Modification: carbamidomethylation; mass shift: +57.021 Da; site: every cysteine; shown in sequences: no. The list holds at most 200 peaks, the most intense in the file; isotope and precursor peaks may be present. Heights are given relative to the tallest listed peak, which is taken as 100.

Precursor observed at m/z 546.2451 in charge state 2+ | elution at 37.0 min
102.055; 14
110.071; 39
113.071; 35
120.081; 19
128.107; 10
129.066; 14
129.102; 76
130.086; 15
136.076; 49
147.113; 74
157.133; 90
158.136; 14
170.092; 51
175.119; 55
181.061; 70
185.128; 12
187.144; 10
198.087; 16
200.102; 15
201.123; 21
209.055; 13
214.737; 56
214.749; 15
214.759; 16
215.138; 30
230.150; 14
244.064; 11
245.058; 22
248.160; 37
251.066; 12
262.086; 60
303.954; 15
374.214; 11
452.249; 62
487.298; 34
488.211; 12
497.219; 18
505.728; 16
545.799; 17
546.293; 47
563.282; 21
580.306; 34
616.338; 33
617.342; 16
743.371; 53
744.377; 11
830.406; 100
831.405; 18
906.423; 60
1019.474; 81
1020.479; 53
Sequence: NM(+15.99)SYQGFTK, very strong
Mods: oxidation on M2
Chemical formula: C47H70N12O16S
Taxon: Mus musculus
Order taken from the database: N1-M2, G6-F7
Labelled peaks: imm F at 120.08, y1-H2O at 129.10, y1-NH3 at 130.09, imm Y at 136.08, y1 at 147.11, b2-CH4SO at 198.09, y2-H2O at 230.15, b2-NH3 at 245.06, y2 at 248.16, b2 at 262.09, y4 at 452.25, y5-NH3 at 563.28, y5 at 580.31, y6 at 743.37, y6 iso1 at 744.38, y7 at 830.41, y7 iso1 at 831.41

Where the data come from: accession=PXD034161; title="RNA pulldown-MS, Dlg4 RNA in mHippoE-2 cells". Sample from Mus musculus. Sample details: strain: mHippoE-2; material: hippocampal cell line lysate; extract: RNA pulldown, streptavidin-agarose, biotin elution. The digestion used trypsin. Which instrument? Q Exactive HF.